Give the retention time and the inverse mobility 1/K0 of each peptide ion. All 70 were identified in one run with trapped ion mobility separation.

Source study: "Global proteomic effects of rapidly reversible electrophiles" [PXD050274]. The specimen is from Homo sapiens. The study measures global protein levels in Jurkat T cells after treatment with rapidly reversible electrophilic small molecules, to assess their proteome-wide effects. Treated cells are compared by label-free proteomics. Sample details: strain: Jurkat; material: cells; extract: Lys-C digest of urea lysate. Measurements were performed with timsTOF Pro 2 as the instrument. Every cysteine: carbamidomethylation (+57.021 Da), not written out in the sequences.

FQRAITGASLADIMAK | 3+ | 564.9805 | 34.6 min | 0.881
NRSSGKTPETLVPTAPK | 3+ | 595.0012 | 21.6 min | 0.890
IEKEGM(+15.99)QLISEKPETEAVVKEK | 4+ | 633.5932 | 23.2 min | 0.916
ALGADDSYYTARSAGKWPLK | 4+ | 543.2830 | 29.5 min | 0.855
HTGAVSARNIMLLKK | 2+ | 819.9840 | 23.2 min | 1.129
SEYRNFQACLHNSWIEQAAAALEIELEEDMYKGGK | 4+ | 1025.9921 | 51.3 min | 1.139
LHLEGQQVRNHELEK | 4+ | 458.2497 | 19.1 min | 0.775
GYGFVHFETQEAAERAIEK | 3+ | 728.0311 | 31.2 min | 0.968
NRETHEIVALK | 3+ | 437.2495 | 19.6 min | 0.803
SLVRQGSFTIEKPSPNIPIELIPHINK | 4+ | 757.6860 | 38.3 min | 1.035
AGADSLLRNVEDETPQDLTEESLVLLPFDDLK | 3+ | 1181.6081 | 52.8 min | 1.103
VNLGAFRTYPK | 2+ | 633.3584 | 28.2 min | 0.987
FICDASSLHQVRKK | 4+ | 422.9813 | 19.3 min | 0.708
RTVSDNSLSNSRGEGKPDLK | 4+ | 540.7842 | 17.2 min | 0.855
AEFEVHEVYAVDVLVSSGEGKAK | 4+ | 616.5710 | 63.0 min | 0.922
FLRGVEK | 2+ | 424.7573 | 18.3 min | 0.813
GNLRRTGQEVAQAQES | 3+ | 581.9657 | 17.3 min | 0.788
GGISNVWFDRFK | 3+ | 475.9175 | 36.6 min | 0.763
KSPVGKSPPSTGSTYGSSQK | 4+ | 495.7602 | 15.3 min | 0.828
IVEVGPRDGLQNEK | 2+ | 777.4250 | 22.9 min | 1.037
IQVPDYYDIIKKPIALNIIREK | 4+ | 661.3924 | 41.1 min | 0.925
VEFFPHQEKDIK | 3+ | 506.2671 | 25.1 min | 0.809
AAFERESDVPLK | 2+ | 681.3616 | 23.9 min | 0.992
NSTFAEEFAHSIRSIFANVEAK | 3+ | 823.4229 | 49.1 min | 1.016
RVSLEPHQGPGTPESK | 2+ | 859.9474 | 18.0 min | 1.059
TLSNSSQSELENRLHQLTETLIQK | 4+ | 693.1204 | 42.3 min | 0.908
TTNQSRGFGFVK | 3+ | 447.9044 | 24.4 min | 0.754
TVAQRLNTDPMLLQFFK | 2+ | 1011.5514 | 43.3 min | 1.214
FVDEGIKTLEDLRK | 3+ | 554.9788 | 32.4 min | 0.842
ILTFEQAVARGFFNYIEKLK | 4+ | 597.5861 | 51.3 min | 0.866
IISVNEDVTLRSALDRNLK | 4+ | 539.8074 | 33.3 min | 0.831
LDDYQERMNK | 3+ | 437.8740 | 18.2 min | 0.760
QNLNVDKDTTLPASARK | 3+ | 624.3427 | 21.2 min | 0.927
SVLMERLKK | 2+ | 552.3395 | 20.5 min | 0.904
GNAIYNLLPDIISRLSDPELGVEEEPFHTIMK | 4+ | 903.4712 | 55.2 min | 1.095
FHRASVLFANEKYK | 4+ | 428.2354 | 22.3 min | 0.780
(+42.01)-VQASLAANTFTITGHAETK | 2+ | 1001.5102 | 37.5 min | 1.248
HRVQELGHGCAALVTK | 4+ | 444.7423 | 19.3 min | 0.842
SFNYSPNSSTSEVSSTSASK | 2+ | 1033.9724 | 24.6 min | 1.152
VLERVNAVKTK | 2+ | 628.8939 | 16.9 min | 0.957
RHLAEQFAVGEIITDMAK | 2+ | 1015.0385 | 38.4 min | 1.196
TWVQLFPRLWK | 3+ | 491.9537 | 44.8 min | 0.798
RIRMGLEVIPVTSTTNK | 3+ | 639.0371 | 30.2 min | 0.894
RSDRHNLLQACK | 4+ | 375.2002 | 15.0 min | 0.707
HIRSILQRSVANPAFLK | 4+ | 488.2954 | 28.5 min | 0.887
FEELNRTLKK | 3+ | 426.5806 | 19.9 min | 0.716
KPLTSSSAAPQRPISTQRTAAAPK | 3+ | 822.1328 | 17.7 min | 1.008
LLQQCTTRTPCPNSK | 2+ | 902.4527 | 18.7 min | 1.104
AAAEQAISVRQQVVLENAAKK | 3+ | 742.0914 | 26.0 min | 0.998
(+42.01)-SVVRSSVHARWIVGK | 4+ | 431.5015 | 27.9 min | 0.773
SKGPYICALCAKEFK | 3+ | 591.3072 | 27.5 min | 0.901
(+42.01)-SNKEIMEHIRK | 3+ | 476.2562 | 19.6 min | 0.769
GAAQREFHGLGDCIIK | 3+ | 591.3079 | 27.4 min | 0.847
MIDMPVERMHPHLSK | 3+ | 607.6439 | 26.9 min | 0.899
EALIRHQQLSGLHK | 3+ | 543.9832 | 20.0 min | 0.838
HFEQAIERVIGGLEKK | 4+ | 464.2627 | 36.0 min | 0.757
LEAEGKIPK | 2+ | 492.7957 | 18.6 min | 0.871
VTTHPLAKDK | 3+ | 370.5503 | 12.0 min | 0.733
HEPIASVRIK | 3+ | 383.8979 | 19.9 min | 0.730
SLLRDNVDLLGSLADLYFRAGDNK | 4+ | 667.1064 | 49.4 min | 0.904
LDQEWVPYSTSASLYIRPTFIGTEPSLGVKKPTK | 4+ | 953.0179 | 40.0 min | 1.150
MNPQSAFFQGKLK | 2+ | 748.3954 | 30.2 min | 1.081
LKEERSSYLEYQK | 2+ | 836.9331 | 20.2 min | 1.059
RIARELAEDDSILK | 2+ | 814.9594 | 25.4 min | 1.078
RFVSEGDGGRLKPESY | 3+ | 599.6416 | 22.5 min | 0.898
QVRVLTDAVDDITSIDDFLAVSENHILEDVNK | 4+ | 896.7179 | 54.9 min | 1.072
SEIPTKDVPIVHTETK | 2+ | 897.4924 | 24.8 min | 1.092
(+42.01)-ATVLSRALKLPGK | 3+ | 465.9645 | 37.6 min | 0.804
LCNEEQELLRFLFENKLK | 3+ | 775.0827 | 45.0 min | 0.999
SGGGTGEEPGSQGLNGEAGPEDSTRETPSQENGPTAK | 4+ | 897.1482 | 22.0 min | 1.054